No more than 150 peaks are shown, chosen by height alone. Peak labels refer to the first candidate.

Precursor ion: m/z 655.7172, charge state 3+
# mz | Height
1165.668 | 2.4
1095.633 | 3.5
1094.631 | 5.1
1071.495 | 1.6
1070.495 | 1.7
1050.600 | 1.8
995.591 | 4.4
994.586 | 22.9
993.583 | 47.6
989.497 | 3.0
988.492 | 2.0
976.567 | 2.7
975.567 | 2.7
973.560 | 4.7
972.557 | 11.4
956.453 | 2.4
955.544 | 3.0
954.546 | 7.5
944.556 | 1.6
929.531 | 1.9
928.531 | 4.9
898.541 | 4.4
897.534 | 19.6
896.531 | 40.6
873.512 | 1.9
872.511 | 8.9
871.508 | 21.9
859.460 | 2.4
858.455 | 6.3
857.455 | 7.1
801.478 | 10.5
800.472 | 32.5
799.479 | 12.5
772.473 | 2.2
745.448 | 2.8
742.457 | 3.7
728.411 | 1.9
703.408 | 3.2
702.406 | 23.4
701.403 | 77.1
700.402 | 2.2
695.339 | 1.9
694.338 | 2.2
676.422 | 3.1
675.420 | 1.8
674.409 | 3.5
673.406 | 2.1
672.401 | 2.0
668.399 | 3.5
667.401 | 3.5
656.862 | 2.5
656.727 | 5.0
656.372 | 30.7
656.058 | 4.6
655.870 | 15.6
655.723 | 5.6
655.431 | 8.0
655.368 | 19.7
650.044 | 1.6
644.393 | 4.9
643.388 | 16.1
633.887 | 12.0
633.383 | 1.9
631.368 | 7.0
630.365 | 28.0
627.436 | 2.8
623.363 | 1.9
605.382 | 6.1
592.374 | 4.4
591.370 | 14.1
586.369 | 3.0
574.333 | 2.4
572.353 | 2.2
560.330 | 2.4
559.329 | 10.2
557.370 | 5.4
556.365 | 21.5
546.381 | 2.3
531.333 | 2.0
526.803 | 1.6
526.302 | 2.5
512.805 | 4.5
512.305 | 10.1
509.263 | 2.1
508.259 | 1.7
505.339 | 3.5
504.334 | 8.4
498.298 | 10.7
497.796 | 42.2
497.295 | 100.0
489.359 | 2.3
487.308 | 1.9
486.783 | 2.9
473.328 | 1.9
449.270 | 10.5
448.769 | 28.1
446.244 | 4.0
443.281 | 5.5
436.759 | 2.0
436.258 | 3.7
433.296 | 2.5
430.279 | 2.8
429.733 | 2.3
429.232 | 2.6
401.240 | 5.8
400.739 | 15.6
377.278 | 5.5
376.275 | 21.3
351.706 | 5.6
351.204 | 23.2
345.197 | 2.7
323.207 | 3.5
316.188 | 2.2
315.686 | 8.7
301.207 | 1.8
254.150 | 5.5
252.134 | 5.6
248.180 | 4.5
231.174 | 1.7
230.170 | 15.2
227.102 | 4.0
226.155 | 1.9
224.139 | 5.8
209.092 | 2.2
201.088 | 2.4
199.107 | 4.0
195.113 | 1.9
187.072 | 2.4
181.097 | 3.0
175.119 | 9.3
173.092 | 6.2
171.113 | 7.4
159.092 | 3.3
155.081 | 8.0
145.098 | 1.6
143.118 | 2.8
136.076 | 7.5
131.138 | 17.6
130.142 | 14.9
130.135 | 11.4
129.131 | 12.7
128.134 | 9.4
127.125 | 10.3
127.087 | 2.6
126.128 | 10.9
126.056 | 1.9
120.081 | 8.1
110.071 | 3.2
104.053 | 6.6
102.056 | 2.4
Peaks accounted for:
175.12	y1 +R
430.28	y4 +GVV
586.37	y6 +GV
643.39	y7 +G
742.46	y8 +V
799.48	y9 +G
896.53	y10 +P
448.77	y10++
993.58	y11 +P
497.30	y11++
1094.63	y12 +T
1165.67	y13 +A
345.20	b1 +[TMT6plex]-D
446.24	b2 +T
559.33	b3 +I
630.37	b4 +A
701.40	b5 +A
800.47	b6 +V
871.51	b7 +A
972.56	b8 +T
574.33	y13-H2O++
954.55	b8-H2O
531.33	a3
673.41	a5
772.47	a6
944.56	a8
127.09	internal PG-CO
143.12	internal AV-CO
145.10	internal AT-CO
155.08	internal PG
171.11	internal AV
173.09	internal AT
181.10	internal TP-H2O
195.11	internal PP
199.11	internal TP
252.13	internal PPG
254.15	internal PGV
351.20	internal PPGV
230.17	intact tag
126.13	tag reporter
127.13	tag reporter
128.13	tag reporter
129.13	tag reporter
130.14	tag reporter
130.14	tag reporter
131.14	tag reporter
231.17	intact tag 13C
449.27	y10++ 13C
497.80	y11++ 13C
498.30	y11++ 13C2
560.33	b3 13C
631.37	b4 13C
644.39	y7 13C
702.41	b5 13C
703.41	b5 13C2
801.48	b6 13C
872.51	b7 13C
873.51	b7 13C2
897.53	y10 13C
898.54	y10 13C2
955.54	b8-H2O 13C
973.56	b8 13C
994.59	y11 13C
995.59	y11 13C2
1095.63	y12 13C
ID: [TMT6plex]-DTIAAVATPPGVGGVGVVR
Confidence in the match: near certain
Molecular formula: C84[13C]4H150N23[15N]O26; Monoisotopic mass: 1964.1258 Da; Error: +2.0 ppm; Intensity explained: 66%; Precursor neutral mass: 1964.130 Da; Order taken from the database: G14-V15, G16-V18

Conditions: Sample source (organism): Oceanidesulfovibrio marinus. Sample conditions: run type: fraction series; strain: CS1; material: cells. The digestion used trypsin. MS2 spectra: HCD, acquired on Q Exactive Plus.